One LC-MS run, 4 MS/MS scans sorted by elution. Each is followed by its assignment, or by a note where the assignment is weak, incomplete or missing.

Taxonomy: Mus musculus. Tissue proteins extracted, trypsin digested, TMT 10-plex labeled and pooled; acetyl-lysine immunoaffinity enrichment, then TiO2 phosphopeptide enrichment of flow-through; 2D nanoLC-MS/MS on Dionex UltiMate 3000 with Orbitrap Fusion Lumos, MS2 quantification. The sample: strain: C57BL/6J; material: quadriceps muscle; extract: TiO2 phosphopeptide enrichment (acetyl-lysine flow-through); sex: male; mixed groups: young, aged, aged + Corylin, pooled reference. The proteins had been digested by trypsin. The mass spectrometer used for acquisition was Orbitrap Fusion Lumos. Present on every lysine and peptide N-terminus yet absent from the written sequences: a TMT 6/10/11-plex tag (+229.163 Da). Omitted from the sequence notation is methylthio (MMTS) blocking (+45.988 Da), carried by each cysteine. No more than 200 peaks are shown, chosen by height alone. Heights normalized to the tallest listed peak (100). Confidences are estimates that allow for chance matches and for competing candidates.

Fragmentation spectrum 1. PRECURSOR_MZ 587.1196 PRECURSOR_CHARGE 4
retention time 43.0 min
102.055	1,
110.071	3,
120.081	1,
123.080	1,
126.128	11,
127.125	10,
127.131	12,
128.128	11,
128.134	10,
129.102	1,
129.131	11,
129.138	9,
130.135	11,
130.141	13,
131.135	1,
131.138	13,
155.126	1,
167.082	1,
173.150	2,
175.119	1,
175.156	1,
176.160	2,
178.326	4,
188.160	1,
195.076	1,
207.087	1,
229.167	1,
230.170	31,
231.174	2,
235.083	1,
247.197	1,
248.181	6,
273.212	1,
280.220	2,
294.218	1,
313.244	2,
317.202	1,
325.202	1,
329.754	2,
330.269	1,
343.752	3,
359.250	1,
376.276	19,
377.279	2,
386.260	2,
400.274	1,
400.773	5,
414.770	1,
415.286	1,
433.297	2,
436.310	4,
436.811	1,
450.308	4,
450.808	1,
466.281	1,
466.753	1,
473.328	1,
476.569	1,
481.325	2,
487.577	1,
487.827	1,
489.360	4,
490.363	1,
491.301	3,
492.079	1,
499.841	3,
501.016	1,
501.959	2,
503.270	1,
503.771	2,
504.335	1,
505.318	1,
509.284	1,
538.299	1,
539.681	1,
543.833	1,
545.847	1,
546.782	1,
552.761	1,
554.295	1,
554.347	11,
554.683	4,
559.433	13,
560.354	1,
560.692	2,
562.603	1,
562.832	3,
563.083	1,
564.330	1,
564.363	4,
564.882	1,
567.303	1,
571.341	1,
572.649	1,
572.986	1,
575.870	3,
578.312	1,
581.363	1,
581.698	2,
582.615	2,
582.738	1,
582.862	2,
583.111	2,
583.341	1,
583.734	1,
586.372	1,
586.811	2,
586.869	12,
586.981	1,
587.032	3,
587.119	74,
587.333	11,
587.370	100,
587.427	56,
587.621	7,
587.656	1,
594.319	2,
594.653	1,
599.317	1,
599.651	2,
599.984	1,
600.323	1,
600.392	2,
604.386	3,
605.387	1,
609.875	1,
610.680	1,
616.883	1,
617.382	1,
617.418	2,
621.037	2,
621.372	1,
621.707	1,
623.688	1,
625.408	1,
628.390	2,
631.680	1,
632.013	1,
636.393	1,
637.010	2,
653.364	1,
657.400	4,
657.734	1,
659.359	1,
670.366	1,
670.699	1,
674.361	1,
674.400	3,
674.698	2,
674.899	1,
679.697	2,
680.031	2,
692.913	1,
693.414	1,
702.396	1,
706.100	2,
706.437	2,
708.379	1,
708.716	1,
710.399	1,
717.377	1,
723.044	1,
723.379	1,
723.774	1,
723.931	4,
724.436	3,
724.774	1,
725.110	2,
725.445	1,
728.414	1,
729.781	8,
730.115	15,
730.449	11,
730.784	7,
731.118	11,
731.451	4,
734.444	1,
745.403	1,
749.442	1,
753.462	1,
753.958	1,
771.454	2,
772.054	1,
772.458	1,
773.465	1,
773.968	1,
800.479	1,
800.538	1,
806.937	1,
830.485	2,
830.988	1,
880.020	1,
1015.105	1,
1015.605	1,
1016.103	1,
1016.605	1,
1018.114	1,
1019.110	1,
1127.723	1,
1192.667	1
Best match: KVNVVEQEKIDK
P(correct): 99%
Interpreted peaks: 102.055 immonium E, 126.128 reporter ion, 127.125 reporter ion, 127.131 reporter ion, 128.128 reporter ion, 128.134 reporter ion, 129.131 reporter ion, 129.138 reporter ion, 130.135 reporter ion, 130.141 reporter ion, 131.135 reporter ion, 131.138 reporter ion, 230.170 tag ion, 231.174 tag ion iso1, 294.218 b1++, 343.752 b2++, 359.250 y1-NH3, 376.276 y1, 377.279 y1 iso1, 400.773 b3++, 450.308 b4++, 450.808 b4++ iso1, 481.325 y4++, 491.301 y2, 499.841 b5++, 545.847 y5++, 559.433 a1, 564.363 b6++, 581.363 b9+++, 581.698 b9+++ iso1, 582.615 prec-H2O++++, 582.862 prec-NH3++++, 583.111 prec-NH3++++ iso1, 586.372 y3-H2O, 587.119 prec++++, 587.370 prec++++ iso1, 587.621 prec++++ iso2, 600.392 EKI internal, 604.386 y3, 605.387 y3 iso1, 609.875 y6++, 628.390 b7++, 657.400 b11+++, 657.734 b11+++ iso1, 674.400 y7++, 674.899 y7++ iso1, 692.913 b8++, 693.414 b8++ iso1, 723.931 y8++, 724.436 y8++ iso1, 800.538 b3, 830.485 y10++, 830.988 y10++ iso1, 880.020 y11++, 1127.723 b6

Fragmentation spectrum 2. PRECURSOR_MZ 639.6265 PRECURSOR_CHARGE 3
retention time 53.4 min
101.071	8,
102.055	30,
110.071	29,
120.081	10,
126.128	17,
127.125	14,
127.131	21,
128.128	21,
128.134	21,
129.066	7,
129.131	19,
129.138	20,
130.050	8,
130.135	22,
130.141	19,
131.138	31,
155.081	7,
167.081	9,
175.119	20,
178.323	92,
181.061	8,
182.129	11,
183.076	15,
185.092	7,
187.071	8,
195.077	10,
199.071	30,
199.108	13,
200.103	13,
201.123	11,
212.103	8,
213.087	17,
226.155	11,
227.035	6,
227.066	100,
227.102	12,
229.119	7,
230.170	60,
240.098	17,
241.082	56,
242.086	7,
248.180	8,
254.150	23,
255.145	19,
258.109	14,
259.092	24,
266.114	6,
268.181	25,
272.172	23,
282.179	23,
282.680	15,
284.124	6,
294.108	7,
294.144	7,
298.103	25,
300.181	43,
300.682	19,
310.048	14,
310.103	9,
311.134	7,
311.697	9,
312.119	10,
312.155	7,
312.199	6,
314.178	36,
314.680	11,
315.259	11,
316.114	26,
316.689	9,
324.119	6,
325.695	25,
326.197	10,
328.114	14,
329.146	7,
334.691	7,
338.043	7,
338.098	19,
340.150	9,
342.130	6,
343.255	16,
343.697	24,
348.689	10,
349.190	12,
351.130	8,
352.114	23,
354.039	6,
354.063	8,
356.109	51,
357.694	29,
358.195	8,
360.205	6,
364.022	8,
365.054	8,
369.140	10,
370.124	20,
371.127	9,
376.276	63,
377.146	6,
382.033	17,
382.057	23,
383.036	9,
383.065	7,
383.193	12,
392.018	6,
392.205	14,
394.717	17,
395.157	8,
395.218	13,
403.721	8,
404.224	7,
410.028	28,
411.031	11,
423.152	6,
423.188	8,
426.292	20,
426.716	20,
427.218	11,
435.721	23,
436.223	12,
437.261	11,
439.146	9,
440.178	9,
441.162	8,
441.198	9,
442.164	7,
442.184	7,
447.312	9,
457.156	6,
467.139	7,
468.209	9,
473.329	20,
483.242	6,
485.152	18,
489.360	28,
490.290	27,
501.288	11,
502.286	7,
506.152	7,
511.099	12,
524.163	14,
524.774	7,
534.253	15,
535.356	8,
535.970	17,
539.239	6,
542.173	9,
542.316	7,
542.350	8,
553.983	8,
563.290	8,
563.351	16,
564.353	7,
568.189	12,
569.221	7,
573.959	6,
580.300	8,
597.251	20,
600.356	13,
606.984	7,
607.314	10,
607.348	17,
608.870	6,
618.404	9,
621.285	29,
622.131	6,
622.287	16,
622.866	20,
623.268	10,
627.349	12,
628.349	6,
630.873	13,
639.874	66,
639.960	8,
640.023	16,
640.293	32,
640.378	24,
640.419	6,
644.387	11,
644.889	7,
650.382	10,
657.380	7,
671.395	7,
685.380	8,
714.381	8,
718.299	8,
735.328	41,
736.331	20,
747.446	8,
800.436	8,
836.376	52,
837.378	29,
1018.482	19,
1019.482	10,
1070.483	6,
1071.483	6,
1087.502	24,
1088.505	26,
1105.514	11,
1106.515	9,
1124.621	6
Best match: LM(+15.99)HSS(+79.97)SLTNSCIPR
P(correct): 75%
Close rivals: LM(+15.99)HSSS(+79.97)LTNSCIPR [25%]
Interpreted peaks, taking the likeliest candidate: 110.071 immonium H, 126.128 reporter ion, 127.125 reporter ion, 127.131 reporter ion, 128.128 reporter ion, 128.134 reporter ion, 129.131 reporter ion, 129.138 reporter ion, 130.135 reporter ion, 130.141 reporter ion, 131.138 reporter ion, 175.119 y1, 230.170 tag ion, 255.145 y2-NH3, 272.172 y2, 314.178 b3++, 314.680 b3++ iso1, 315.259 a1, 343.255 b1, 348.689 b4-H2O++, 357.694 b4++, 358.195 b4++ iso1, 392.205 b5-H3PO4++, 426.292 b2-CH4SO, 435.721 b6-H3PO4++, 436.223 b6-H3PO4++ iso1, 441.198 b5++, 490.290 b2, 534.253 y4, 563.351 b3-CH4SO, 564.353 b3-CH4SO iso1, 621.285 y5, 622.287 y5 iso1, 627.349 b3, 628.349 b3 iso1, 650.382 b4-CH4SO, 714.381 b4, 718.299 y6-NH3, 735.328 y6, 736.331 y6 iso1, 836.376 y7, 837.378 y7 iso1, 1018.482 y9-H2O, 1019.482 y9-H2O iso1, 1105.514 y10-H3PO4, 1106.515 y10-H3PO4 iso1

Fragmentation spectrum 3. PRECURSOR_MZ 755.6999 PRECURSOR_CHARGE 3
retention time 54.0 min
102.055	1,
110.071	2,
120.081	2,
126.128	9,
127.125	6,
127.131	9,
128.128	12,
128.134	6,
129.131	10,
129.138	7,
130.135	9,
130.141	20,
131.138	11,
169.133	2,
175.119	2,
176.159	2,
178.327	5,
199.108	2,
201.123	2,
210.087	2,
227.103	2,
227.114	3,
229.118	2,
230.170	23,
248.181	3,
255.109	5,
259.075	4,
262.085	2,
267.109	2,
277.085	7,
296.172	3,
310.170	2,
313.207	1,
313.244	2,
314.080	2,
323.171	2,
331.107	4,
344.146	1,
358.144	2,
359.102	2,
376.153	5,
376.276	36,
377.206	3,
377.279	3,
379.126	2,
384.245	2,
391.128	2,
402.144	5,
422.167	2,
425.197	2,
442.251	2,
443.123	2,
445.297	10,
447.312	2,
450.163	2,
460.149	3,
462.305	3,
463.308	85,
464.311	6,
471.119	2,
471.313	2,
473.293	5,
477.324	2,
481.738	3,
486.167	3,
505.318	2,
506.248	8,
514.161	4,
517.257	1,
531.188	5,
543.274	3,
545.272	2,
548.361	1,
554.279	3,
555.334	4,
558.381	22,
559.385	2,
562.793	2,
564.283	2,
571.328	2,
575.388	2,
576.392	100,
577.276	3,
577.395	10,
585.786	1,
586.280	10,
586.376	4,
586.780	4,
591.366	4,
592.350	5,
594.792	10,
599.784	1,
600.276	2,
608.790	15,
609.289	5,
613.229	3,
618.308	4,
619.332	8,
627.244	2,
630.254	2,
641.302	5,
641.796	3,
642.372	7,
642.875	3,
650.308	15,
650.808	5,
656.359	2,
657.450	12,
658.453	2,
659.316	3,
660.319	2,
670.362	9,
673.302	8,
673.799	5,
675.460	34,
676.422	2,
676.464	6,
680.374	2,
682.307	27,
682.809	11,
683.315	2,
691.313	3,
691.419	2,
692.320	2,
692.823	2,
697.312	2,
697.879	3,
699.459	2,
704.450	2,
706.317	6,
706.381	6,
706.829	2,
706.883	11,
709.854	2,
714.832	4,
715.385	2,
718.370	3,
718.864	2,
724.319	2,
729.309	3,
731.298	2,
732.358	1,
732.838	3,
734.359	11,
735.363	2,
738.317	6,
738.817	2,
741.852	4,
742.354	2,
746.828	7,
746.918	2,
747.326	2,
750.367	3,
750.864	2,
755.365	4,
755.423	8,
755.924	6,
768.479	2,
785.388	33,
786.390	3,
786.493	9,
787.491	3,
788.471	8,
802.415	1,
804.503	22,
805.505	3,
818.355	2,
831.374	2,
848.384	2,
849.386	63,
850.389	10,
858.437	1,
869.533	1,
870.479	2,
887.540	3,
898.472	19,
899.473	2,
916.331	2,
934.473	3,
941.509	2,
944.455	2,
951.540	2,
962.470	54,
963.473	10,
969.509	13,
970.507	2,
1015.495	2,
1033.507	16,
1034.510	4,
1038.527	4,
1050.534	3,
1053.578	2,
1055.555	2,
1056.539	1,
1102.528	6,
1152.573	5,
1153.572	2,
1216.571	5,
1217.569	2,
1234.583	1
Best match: M(+15.99)EIDDLAS(+79.97)NM(+15.99)EVISK
P(correct): 99%
Interpreted peaks: 102.055 immonium E, 126.128 reporter ion, 127.125 reporter ion, 127.131 reporter ion, 128.128 reporter ion, 128.134 reporter ion, 129.131 reporter ion, 129.138 reporter ion, 130.135 reporter ion, 130.141 reporter ion, 131.138 reporter ion, 201.123 IS internal, 229.118 ID internal, 230.170 tag ion, 259.075 M(+15.99)E-H2O internal, 262.085 NM(+15.99) internal, 277.085 M(+15.99)E internal, 344.146 IDD internal, 358.144 M(+15.99)EV-H2O internal, 376.153 M(+15.99)EV internal, 376.276 y1, 377.206 b1, 377.279 y1 iso1, 391.128 NM(+15.99)E internal, 442.251 b2-CH4SO, 445.297 y2-H2O, 463.308 y2, 464.311 y2 iso1, 506.248 b2, 555.334 b3-CH4SO, 558.381 y3-H2O, 559.385 y3-H2O iso1, 576.392 y3, 577.395 y3 iso1, 619.332 b3, 657.450 y4-H2O, 658.453 y4-H2O iso1, 670.362 b4-CH4SO, 675.460 y4, 676.464 y4 iso1, 734.359 b4, 735.363 b4 iso1, 785.388 b5-CH4SO, 786.390 b5-CH4SO iso1, 786.493 y5-H2O, 787.491 y5-H2O iso1, 804.503 y5, 805.505 y5 iso1, 831.374 b5-H2O, 849.386 b5, 850.389 b5 iso1, 887.540 y6-CH4SO, 898.472 b6-CH4SO, 899.473 b6-CH4SO iso1, 934.473 a6, 944.455 b6-H2O, 951.540 y6, 962.470 b6, 963.473 b6 iso1, 969.509 b7-CH4SO, 970.507 b7-CH4SO iso1, 1015.495 b7-H2O, 1033.507 b7, 1034.510 b7 iso1, 1102.528 b8-H3PO4, 1216.571 b9-H3PO4, 1217.569 b9-H3PO4 iso1

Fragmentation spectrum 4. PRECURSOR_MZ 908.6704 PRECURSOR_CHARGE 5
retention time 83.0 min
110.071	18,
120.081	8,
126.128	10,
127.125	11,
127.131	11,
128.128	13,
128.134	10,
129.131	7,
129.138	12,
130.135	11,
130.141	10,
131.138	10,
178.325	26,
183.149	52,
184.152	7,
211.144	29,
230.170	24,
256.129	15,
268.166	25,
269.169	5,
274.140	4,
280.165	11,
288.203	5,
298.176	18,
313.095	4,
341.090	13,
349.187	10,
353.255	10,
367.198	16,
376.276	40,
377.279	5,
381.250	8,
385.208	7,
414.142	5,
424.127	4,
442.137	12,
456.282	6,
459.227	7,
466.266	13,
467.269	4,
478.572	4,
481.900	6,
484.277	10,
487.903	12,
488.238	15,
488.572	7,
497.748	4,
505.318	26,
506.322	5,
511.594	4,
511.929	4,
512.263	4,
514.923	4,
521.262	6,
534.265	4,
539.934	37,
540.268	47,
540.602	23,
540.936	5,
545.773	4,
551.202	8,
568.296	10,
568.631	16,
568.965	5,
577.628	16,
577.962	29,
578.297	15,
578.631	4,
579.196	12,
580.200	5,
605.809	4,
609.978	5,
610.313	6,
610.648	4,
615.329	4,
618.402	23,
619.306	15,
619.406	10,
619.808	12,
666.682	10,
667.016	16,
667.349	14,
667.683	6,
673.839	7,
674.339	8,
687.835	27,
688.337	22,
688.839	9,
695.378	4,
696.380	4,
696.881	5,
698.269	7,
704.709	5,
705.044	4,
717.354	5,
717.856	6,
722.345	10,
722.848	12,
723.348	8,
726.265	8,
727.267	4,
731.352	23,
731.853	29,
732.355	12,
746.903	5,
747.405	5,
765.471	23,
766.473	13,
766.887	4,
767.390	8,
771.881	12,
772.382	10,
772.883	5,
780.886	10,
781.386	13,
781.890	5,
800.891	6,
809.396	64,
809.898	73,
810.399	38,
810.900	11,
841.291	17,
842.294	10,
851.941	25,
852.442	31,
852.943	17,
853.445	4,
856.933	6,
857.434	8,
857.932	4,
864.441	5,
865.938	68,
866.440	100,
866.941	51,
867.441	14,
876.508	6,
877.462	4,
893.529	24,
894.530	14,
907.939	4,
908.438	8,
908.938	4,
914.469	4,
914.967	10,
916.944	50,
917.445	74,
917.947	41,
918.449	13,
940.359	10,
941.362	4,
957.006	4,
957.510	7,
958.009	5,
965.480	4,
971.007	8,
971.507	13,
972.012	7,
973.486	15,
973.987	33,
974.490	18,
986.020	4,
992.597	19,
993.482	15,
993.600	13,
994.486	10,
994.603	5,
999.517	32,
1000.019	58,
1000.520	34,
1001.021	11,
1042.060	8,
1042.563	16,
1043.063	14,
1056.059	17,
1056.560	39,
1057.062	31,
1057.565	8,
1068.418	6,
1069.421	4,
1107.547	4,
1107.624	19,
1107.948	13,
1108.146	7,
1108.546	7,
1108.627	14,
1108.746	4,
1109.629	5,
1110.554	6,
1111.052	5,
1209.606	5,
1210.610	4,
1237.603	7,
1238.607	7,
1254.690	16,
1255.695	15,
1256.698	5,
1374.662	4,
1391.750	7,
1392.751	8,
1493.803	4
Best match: YRGEEEPFHSVGLPIGLPLSSVIPY(+79.97)THFDVQFLEK
P(correct): 98%
Interpreted peaks: 110.071 immonium H, 120.081 immonium F, 126.128 reporter ion, 127.125 reporter ion, 127.131 reporter ion, 128.128 reporter ion, 128.134 reporter ion, 129.131 reporter ion, 129.138 reporter ion, 130.135 reporter ion, 130.141 reporter ion, 131.138 reporter ion, 230.170 tag ion, 256.129 SSV-H2O internal, 268.166 GLP internal, 269.169 GLP internal iso1, 274.140 SSV internal, 280.165 PLS-H2O internal, 298.176 PLS internal, 376.276 y1, 377.279 y1 iso1, 381.250 GLPI internal, 385.208 PLSS internal, 424.127 PY(+79.97)T-H2O internal, 442.137 PY(+79.97)T internal, 484.277 PLSSV internal, 487.903 b10+++, 488.238 b6-H2O++, 505.318 y2, 506.322 y2 iso1, 539.934 b12+++, 540.268 b12+++ iso1, 540.602 b12+++ iso2, 540.936 b12+++ iso3, 545.773 b7++, 577.628 b13+++, 577.962 b13+++ iso1, 578.297 b13+++ iso2, 578.631 b13+++ iso3, 579.196 PY(+79.97)TH internal, 580.200 PY(+79.97)TH internal iso1, 609.978 b14+++, 610.313 b14+++ iso1, 610.648 b14+++ iso2, 618.402 y3, 619.306 b8++, 619.406 y3 iso1, 619.808 b8++ iso1, 666.682 b16+++, 667.016 b16+++ iso1, 667.349 b16+++ iso2, 667.683 b16+++ iso3, 687.835 b9++, 688.337 b9++ iso1, 688.839 b9++ iso2, 696.380 y9++, 696.881 y9++ iso1, 722.345 b10-H2O++, 722.848 b10-H2O++ iso1, 723.348 b10-H2O++ iso2, 726.265 PY(+79.97)THF internal, 727.267 PY(+79.97)THF internal iso1, 731.352 b10++, 731.853 b10++ iso1, 732.355 b10++ iso2, 746.903 y10++, 747.405 y10++ iso1, 765.471 y4, 766.473 y4 iso1, 771.881 b11-H2O++, 772.382 b11-H2O++ iso1, 772.883 b11-H2O++ iso2, 780.886 b11++, 781.386 b11++ iso1, 781.890 b11++ iso2, 809.396 b12++, 809.898 b12++ iso1, 810.399 b12++ iso2, 810.900 b12++ iso3, 841.291 PY(+79.97)THFD internal, 842.294 PY(+79.97)THFD internal iso1, 856.933 b13-H2O++, 857.434 b13-H2O++ iso1, 857.932 b13-H2O++ iso2, 864.441 b5, 865.938 b13++, 866.440 b13++ iso1, 866.941 b13++ iso2, 867.441 b13++ iso3, 876.508 y5-NH3, 893.529 y5, 894.530 y5 iso1, 914.469 b14++, 916.944 y12++, 917.445 y12++ iso1, 917.947 y12++ iso2, 918.449 y12++ iso3, 971.007 b15++, 971.507 b15++ iso1, 972.012 b15++ iso2, 973.486 y13++, 973.987 y13++ iso1, 974.490 y13++ iso2, 992.597 y6, 993.482 b6, 993.600 y6 iso1, 994.486 b6 iso1, 994.603 y6 iso2, 999.517 b16++, 1000.019 b16++ iso1, 1000.520 b16++ iso2, 1001.021 b16++ iso3, 1056.059 b17++, 1056.560 b17++ iso1, 1057.062 b17++ iso2, 1057.565 b17++ iso3, 1107.624 y7, 1209.606 a8, 1210.610 a8 iso1, 1237.603 b8, 1238.607 b8 iso1, 1254.690 y8, 1255.695 y8 iso1, 1256.698 y8 iso2, 1374.662 b9, 1391.750 y9, 1392.751 y9 iso1